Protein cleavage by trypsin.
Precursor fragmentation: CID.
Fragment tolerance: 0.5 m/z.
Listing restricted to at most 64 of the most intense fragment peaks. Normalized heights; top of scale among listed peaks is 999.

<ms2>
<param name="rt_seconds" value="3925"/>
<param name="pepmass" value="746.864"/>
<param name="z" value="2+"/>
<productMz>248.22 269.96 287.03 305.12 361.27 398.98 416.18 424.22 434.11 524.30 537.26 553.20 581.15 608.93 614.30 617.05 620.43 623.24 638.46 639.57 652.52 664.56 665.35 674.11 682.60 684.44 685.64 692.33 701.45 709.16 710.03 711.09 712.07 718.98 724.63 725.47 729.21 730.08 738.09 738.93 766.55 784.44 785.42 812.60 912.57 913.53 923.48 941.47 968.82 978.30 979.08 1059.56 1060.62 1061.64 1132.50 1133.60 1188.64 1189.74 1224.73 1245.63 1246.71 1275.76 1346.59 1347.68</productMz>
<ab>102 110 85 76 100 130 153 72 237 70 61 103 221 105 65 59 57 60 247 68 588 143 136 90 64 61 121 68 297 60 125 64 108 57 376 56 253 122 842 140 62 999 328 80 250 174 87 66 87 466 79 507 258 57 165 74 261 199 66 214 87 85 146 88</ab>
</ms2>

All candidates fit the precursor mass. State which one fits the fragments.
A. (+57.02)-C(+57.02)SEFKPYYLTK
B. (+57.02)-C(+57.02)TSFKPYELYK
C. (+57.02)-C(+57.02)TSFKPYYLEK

Chosen: A ((+57.02)-C(+57.02)SEFKPYYLTK). Matched b and y ions by option: 18 for A, 7 for B and 8 for C.

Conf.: 0.90
Interpreted peaks: 248.22 (y2), 361.27 (y3), 524.30 (y4), 784.44 (y6), 912.57 (y7), 1059.56 (y8), 1188.64 (y9), 1275.76 (y10), 638.46 (y10++), 305.12 (b2), 434.11 (b3), 581.15 (b4), 709.16 (b5), 1132.50 (b8), 1245.63 (b9), 1346.59 (b10), 766.55 (y6-H2O), 287.03 (b2-H2O), 416.18 (b3-H2O), 692.33 (b5-NH3), 553.20 (a4), 941.47 (a7), 738.09 (parent-H2O++), 785.42 (y6 iso1), 913.53 (y7 iso1), 1060.62 (y8 iso1), 1133.60 (b8 iso1), 1189.74 (y9 iso1), 1246.71 (b9 iso1), 1347.68 (b10 iso1)